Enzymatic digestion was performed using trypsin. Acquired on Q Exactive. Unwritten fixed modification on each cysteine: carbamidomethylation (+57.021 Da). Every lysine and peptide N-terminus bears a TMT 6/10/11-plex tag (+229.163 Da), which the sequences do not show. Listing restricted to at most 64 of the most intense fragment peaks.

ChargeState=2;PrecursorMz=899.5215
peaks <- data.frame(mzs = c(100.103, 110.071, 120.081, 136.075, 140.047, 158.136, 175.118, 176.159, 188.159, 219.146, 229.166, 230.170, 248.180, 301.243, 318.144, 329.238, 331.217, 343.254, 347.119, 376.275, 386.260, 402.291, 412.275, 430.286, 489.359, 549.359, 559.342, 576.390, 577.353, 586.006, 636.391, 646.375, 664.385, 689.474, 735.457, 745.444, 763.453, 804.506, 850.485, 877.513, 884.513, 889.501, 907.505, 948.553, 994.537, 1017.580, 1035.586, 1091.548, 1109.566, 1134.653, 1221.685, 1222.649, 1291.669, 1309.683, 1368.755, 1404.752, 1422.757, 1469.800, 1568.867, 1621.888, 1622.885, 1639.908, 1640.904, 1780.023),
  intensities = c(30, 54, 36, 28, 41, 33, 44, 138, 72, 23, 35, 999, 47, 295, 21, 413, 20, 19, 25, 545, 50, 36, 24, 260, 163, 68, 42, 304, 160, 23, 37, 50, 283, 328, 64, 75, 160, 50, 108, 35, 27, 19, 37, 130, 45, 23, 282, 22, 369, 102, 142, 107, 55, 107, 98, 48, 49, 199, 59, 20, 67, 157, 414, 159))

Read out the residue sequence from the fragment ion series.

With a charge of 2+, the precursor at m/z 899.5215 amounts to 1797.028 Da as a neutral molecule.

The y ions, taken from the C-terminus, build up from water plus a proton (19.018):
y1 376.275: +357.257 = K(+229.16)
y2 489.359: +113.084 = L/I
y3 576.390: +87.031 = S
y4 689.474: +113.084 = L/I
y5 804.506: +115.032 = D
y7 948.553: +144.047 = a gap that fits G + S (order open)
y8 1035.586: +87.033 = S
y9 1134.653: +99.067 = V
y10 1221.685: +87.032 = S
y11 1368.755: +147.070 = F
y12 1469.800: +101.045 = T
What is left from the last y ion to MH+: 328.24 = V with the terminal +229.16

The b series goes from the N-terminus, and its starting value is a proton (1.007):
b1 329.238: +328.231 = V with the terminal +229.16
b2 430.286: +101.048 = T
b3 577.353: +147.067 = F
b4 664.385: +87.032 = S
b5 763.453: +99.068 = V
b6 850.485: +87.032 = S
b7 907.505: +57.020 = G
b8 994.537: +87.032 = S
b9 1109.566: +115.029 = D
b10 1222.649: +113.083 = L/I
b11 1309.683: +87.034 = S
b12 1422.757: +113.074 = L/I
Interval from the last b ion to the full peptide (MH+ less H2O): 357.27 = K(+229.16)

Record: peptide VTFSVSGSDISIK, matched; mass 1797.029 Da, calculated. Caveat: nothing in these steps tells L from I.

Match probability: 99%
Interpreted peaks:
| m/z | ion |
|---|---|
| 120.081 | imm(F) |
| 230.170 | tag ion |
| 301.243 | a1 |
| 329.238 | b1 |
| 347.119 | internal SGSD |
| 376.275 | y1 |
| 402.291 | a2 |
| 412.275 | b2-18 |
| 430.286 | b2 |
| 489.359 | y2 |
| 549.359 | a3 |
| 559.342 | b3-18 |
| 576.390 | y3 |
| 577.353 | b3 |
| 636.391 | a4 |
| 646.375 | b4-18 |
| 664.385 | b4 |
| 689.474 | y4 |
| 735.457 | a5 |
| 745.444 | b5-18 |
| 763.453 | b5 |
| 804.506 | y5 |
| 850.485 | b6 |
| 889.501 | b7-18 |
| 907.505 | b7 |
| 948.553 | y7 |
| 994.537 | b8 |
| 1017.580 | y8-18 |
| 1035.586 | y8 |
| 1091.548 | b9-18 |
| 1109.566 | b9 |
| 1134.653 | y9 |
| 1221.685 | y10 |
| 1222.649 | b10 |
| 1291.669 | b11-18 |
| 1309.683 | b11 |
| 1368.755 | y11 |
| 1404.752 | b12-18 |
| 1422.757 | b12 |
| 1469.800 | y12 |